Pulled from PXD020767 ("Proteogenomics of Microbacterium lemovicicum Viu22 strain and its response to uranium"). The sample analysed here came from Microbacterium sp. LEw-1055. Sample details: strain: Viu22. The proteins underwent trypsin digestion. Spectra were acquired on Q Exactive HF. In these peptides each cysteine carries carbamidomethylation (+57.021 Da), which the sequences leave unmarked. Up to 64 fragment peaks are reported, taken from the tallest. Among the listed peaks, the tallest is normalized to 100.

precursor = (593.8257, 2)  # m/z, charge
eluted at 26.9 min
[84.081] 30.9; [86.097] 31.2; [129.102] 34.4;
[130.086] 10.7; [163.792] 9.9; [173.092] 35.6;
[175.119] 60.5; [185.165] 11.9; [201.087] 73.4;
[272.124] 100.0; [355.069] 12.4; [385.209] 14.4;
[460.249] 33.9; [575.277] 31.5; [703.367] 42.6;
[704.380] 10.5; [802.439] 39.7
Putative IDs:
1. AEALVKDAVDR [firm]
Modifications: none | Formula: C50H87N15O18 | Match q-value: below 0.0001 | Measured neutral mass: 1185.637 Da | Order taken from the database: A1-E2, A8-D10
Explained peaks:
- 272.124: b3
- 201.087: b2
- 175.119: y1
- 703.367: y6
- 802.439: y7
- 173.092: a2
- 460.249: y4
- 575.277: y5
- 86.097: Imm-L/I
- 84.081: Imm-K-NH3
- 385.209: b4